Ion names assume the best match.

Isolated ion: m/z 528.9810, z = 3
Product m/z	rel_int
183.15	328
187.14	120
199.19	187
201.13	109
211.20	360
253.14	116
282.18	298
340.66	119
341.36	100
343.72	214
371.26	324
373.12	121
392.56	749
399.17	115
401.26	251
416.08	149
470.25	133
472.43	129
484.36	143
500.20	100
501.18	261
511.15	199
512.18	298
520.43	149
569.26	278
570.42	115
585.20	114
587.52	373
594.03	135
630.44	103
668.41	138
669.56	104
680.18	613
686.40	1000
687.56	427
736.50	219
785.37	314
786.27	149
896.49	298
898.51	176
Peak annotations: [(501.18, "y9++"), (680.18, "y12++"), (736.50, "y13++"), (341.36, "b3"), (585.20, "b5"), (686.40, "b6"), (898.51, "b8"), (470.25, "b4-H2O"), (199.19, "a2"), (668.41, "b6-H2O or b12-H2O++")]
Hits:
1. LLNFPTIVERGLGR | 0.95
PTMs: none | Calculated mass: 1583.9148 Da | Mass error: +4.0 ppm | Matched intensity: 31% | Species: Mus musculus | Residues whose order the peaks leave open: F4-P5, I7-V8, E9-R14

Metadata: The origin of the sample is Mus musculus. Sample conditions: material: oncogene-expressing (E1A, HRas G12V) mouse embryonic fibroblasts; genotype: control shRNA (Renilla); medium: DMEM with 10% FBS. Cleavage enzyme: trypsin. The instrument was Orbitrap Eclipse, and the fragmentation method was HCD. Expect fragment mass errors of up to 0.5 m/z.